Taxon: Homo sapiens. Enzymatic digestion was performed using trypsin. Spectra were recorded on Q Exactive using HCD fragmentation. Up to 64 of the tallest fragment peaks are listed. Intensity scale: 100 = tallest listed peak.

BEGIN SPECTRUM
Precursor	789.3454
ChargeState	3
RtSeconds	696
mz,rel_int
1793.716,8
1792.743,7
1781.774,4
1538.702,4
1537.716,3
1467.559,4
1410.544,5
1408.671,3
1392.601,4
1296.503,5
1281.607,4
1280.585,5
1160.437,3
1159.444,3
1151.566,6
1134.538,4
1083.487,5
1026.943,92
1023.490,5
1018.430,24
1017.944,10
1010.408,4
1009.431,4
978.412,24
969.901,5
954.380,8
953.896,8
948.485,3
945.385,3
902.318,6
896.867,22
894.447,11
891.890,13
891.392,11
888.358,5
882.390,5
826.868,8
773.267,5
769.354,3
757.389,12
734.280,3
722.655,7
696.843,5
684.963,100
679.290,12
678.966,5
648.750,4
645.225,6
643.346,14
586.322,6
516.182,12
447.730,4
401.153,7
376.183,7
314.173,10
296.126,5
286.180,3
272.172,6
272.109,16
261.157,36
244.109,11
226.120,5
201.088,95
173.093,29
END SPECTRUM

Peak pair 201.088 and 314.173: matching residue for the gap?
The gap is 113.085, which matches leucine or isoleucine (L/I), residue mass 113.084.

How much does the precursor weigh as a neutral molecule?
Neutral mass: 2365.014 Da; formula: (m/z − 1.00728) × 3.

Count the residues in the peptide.
20 amino acid residues.

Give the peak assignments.
y(2) +NK 261.157, y(3) +D 376.183, y(5) +PL 586.322, y(6) +G 643.346, y(7) +N 757.389, y(8) +H 894.447, y(8)^2 447.730, y(9) +E 1023.490, y(10) +Q 1151.566, y(11) +E 1280.585, y(12) +Q 1408.671, y(13) +E 1537.716, y(13)^2 769.354, y(14)^2 +D 826.868, y(15) +E 1781.774, y(15)^2 891.392, y(16)^2 +C(pam) 978.412, y(17)^2 +P 1026.943, y(17)^3 684.963, y(18)^2 +I 1083.487, y(18)^3 722.655, b(2) +AE 201.088, b(3) +I 314.173, y(10)-17 1134.538, y(15)-18^2 882.390, y(16)-17^2 969.901, y(17)-18^2 1017.944, y(17)-17^2 1018.430, a(2) 173.093, a(3) 286.180, PC(pam) internal 272.109, PC(pam)E internal 401.153, PC(pam)ED internal 516.182, PC(pam)EDE internal 645.225, y(15)^2 isotope 891.890

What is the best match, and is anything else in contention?
AEIPC(pam)EDEQEQEHNGPLDNK [strong, 90%]